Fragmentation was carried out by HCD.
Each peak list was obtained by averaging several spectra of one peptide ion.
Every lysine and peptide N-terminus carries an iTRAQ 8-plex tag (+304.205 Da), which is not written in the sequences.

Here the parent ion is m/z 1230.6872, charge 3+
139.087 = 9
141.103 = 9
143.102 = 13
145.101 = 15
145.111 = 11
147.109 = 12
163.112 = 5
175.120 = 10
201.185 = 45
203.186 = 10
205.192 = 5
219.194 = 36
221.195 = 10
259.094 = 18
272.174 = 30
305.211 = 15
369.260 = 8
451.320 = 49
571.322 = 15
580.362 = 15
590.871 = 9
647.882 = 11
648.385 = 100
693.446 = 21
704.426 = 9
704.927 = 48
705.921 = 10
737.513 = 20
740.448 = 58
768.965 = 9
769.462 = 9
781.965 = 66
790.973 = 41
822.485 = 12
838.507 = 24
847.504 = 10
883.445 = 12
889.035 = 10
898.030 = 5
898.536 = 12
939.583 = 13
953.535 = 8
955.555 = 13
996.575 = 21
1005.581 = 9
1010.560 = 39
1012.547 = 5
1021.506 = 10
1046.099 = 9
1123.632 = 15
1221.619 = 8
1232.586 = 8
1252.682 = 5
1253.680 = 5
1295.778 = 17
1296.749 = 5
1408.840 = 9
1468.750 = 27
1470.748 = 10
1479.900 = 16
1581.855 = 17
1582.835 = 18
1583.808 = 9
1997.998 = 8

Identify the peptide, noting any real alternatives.
KAMLQDIATLTGGTVISEEIGMELEK, 99%

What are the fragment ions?
y1 = 451.320, y2 = 580.362, y3 = 693.446, y4 = 822.485, y5 = 953.535, y6 = 1010.560, y7 = 1123.632, y8 = 1252.682, y10 = 1468.750, y11 = 1581.855, b1 = 737.513, b1^2+ = 369.260, b3 = 939.583, b5^2+ = 590.871, b6 = 1295.778, b6^2+ = 648.385, b7 = 1408.840, b7^2+ = 704.927, b8 = 1479.900, b8^2+ = 740.448, b9^2+ = 790.973, b10^2+ = 847.504, b11^2+ = 898.030, b14^2+ = 1005.581, b9-H2O^2+ = 781.965, b10-H2O^2+ = 838.507, b11-H2O^2+ = 889.035, b14-H2O^2+ = 996.575, b15-H2O^2+ = 1046.099, internal EE = 259.094, tag ion = 305.211, y8 isotope = 1253.680, y11 isotope = 1582.835

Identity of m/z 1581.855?
m/z 1581.855 corresponds to y11, i.e. the last 11 residues (ISEEIGMELEK), charge 1+.

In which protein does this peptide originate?
Chaperonin GroEL (groEL, P0A6F5), residues 286 to 311.

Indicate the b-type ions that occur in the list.
b1, b3, b5, b6, b7, b8, b9, b10, b11 and b14.

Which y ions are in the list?
y1, y2, y3, y4, y5, y6, y7, y8, y10 and y11.